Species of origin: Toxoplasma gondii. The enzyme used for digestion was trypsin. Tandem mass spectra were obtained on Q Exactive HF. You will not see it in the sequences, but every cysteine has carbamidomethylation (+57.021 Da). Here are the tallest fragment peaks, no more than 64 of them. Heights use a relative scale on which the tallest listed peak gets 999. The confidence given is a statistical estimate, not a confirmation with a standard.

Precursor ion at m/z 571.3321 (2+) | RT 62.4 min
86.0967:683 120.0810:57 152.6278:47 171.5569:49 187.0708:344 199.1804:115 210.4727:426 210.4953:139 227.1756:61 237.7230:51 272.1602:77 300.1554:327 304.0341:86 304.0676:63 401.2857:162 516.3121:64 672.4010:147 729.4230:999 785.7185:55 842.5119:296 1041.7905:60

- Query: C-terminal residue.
  It is arginine (R).

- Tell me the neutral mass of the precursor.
  By the relation M = (m/z − 1.00728) × 2, M is 1140.650 Da.

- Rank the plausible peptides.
  GELIGGVDIIR
Match confidence: 99%

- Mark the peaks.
  y7 (729.4230) | Imm-L/I (86.0967) | b2 (187.0708) | b3 (300.1554) | y8 (842.5119) | y3 (401.2857) | y6 (672.4010) | int(LI-CO) (199.1804) | a3 (272.1602) | y4 (516.3121) | int(LI) (227.1756)

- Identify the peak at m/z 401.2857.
  That peak, m/z 401.2857, is y3: the last 3 residues (IIR), charge 1+.

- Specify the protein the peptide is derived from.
  Glutaredoxin domain-containing protein (TGME49_238070, A0A125YM83), residues 210 to 220.

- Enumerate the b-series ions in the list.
  b2 and b3.